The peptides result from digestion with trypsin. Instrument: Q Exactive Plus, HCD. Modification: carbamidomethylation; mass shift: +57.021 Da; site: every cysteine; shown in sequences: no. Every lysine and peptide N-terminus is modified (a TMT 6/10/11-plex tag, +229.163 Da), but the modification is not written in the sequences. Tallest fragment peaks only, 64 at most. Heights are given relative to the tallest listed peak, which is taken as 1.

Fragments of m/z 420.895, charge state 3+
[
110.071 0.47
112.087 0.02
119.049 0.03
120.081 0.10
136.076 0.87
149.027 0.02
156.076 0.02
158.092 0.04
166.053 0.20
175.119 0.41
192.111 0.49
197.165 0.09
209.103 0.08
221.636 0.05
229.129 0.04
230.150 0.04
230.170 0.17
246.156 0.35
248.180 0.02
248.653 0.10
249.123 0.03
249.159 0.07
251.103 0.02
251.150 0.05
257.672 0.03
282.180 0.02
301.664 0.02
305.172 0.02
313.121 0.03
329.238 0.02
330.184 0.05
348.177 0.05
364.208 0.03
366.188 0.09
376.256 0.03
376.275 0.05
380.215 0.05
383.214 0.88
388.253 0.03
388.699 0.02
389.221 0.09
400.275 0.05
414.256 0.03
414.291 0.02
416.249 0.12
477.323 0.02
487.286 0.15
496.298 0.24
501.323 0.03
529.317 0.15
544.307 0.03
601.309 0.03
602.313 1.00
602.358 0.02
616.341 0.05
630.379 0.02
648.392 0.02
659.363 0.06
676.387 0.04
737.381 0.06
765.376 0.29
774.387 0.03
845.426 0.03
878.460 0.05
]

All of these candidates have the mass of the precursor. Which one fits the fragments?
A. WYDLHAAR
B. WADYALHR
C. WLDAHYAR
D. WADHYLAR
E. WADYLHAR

Best fit: E

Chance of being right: 99%
Assigned peaks: immonium H (110.071); immonium R-NH3 (112.087); immonium Y (136.076); y1-NH3+ (158.092); y1+ (175.119); y3++ (192.111); int(HA) (209.103); y2-NH3+ (229.129); intact tag (230.170); y2+ (246.156); y4++ (248.653); int(LH) (251.150); y5++ (330.184); y3-NH3+ (366.188); y3+ (383.214); a1+ (388.253); b1+ (416.249); b2+ (487.286); y4+ (496.298); b3+ (602.313); y5+ (659.363); a4+ (737.381); b4+ (765.376); y6+ (774.387); y7+ (845.426); b5+ (878.460)